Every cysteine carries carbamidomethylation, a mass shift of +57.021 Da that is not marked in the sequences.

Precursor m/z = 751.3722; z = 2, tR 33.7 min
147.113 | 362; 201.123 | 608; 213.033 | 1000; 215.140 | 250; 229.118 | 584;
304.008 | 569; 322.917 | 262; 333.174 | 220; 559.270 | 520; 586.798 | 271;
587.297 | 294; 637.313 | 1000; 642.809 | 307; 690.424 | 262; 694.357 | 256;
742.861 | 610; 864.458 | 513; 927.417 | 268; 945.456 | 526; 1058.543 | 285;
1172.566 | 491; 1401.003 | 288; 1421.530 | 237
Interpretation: DLTGGLEEKPEGEK
Confidence: near certain
Other possibilities: none
Modified residues: none; Precursor error: -0.6 ppm; Matched intensity: 60%; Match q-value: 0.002; Source protein: Complexin-3-like isoform X1 (cplx3a, D2K289); Protein positions: 15-28; Organism: Danio rerio; Precursor neutral mass: 1500.730 Da; Residues the ladder does not order: D1-L2, E7-K9, P10-E11, G12-E13
Peak assignments: 147.113 = y1; 333.174 = y3; 559.270 = y5; 945.456 = y8; 1058.543 = y9; 1172.566 = y11; 586.798 = y11(2+); 637.313 = y12(2+); 229.118 = b2; 201.123 = a2; 742.861 = p-NH3(2+); 215.140 = int(LT); 587.297 = y11(2+) 13C

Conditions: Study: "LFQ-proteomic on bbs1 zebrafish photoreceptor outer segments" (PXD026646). Species sampled: Danio rerio. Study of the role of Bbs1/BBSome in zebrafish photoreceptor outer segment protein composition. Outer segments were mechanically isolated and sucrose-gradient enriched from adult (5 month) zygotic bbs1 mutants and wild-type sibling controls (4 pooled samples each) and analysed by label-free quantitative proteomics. The sample: material: photoreceptor outer segments (retina); genotype: wild type sibling; time: adult, 5 months; extract: sucrose gradient enriched outer segments. Cleaved with trypsin. Spectra were recorded on Q Exactive HF using HCD fragmentation.